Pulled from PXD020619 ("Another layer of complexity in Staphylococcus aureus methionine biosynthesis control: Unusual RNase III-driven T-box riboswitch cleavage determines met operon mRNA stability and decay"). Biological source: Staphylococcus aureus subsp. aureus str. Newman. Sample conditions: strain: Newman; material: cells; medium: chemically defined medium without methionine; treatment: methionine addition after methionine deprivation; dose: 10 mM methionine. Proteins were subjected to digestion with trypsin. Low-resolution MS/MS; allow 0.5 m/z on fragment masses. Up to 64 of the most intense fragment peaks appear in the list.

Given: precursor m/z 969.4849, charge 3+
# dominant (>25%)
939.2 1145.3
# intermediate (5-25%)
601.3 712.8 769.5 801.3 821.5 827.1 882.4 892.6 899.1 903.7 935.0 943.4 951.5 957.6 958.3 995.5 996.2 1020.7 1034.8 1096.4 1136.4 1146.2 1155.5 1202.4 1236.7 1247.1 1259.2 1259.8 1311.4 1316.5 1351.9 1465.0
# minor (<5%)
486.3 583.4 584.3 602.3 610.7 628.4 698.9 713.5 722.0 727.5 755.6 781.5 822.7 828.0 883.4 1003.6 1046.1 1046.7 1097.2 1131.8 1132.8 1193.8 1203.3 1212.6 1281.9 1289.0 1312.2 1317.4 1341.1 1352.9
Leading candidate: QFNNNPTTIAGFHLDTDQAPVLDELK[Label:13C(6)15N(2)]
Assignment confidence: 99%
Precursor error: -0.3 ppm
Bond coverage: 15 of 25
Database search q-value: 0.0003
Organism: Staphylococcus aureus
Peak annotations: b4-H2O at 486.3; b5-NH3 at 601.3; b5-NH3 isotope at 602.3; b13++ at 722.0; y7 at 821.5; y7 isotope at 822.7; y8 at 892.6; y16++ at 903.7; b17-H2O++ at 935.0; y17++ at 939.2; y18++ at 995.5; y9-NH3 at 1003.6; y9 at 1020.7; b19-H2O++ at 1034.8; y19++ at 1046.1; y20++ at 1096.4; y21-H2O++ at 1136.4; y21++ at 1145.3; y22++ at 1202.4; y11 at 1236.7; y23++ at 1259.2; y24++ at 1316.5; y12 at 1351.9; y12 isotope at 1352.9; y13 at 1465.0